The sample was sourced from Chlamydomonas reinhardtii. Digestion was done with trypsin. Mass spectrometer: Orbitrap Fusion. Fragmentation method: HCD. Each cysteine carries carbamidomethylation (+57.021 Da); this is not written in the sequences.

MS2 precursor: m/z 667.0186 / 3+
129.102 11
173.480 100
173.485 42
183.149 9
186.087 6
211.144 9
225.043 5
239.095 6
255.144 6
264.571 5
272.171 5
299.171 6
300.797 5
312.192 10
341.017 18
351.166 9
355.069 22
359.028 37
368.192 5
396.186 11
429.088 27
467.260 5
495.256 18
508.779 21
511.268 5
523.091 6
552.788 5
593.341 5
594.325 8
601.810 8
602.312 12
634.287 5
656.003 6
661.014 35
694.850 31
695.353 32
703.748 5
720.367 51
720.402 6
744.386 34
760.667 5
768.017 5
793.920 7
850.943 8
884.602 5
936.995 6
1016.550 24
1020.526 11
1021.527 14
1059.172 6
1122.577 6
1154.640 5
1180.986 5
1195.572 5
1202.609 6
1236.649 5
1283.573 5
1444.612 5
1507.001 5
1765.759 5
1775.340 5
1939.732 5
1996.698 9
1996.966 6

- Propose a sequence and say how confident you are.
  QGLNVVWADPAKPSTYPR
Probability: 0.99

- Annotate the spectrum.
  b2 at 186.087; y2-NH3 at 255.144; y2 at 272.171; b3 at 299.171; b4-NH3 at 396.186; b5-NH3 at 495.256; y9++ at 508.779; b6-H2O at 593.341; b6-NH3 at 594.325; y11++ at 601.810; precursor-H2O+++ at 661.014; y12++ at 694.850; y12++ iso1 at 695.353; y6 at 720.367; y13++ at 744.386; y14++ at 793.920; y15++ at 850.943; y9 at 1016.550; y11 at 1202.609